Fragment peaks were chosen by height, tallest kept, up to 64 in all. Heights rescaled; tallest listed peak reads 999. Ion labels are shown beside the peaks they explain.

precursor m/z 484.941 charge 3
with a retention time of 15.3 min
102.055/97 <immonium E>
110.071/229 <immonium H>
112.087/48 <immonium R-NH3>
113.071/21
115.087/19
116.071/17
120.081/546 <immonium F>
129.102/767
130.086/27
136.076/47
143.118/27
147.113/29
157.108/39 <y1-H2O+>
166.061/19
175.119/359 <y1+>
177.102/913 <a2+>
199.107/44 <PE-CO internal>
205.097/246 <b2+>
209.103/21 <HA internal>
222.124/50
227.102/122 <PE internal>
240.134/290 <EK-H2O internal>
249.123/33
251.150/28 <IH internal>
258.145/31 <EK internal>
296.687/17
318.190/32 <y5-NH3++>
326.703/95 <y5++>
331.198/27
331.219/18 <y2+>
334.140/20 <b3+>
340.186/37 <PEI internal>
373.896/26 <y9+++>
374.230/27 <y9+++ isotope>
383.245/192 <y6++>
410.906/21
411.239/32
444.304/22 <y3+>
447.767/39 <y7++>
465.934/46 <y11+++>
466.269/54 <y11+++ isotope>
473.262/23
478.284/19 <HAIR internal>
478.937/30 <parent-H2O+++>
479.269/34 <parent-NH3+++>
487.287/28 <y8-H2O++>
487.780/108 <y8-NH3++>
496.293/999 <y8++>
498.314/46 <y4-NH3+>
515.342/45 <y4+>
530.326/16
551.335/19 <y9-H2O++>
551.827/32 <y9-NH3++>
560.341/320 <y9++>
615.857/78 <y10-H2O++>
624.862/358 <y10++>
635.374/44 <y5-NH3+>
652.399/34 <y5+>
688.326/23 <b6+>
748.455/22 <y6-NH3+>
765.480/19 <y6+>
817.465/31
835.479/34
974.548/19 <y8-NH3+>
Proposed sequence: GFEKPEIHAIRR 0.99
Explained intensity: 82% | Backbone bonds with an ion: 11 of 11 | Measured neutral mass: 1451.801 Da | Order taken from the database: none

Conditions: The sample was sourced from Aliivibrio salmonicida LFI1238. Digestion of the proteins employed trypsin. Run on Q Exactive, fragmented with HCD.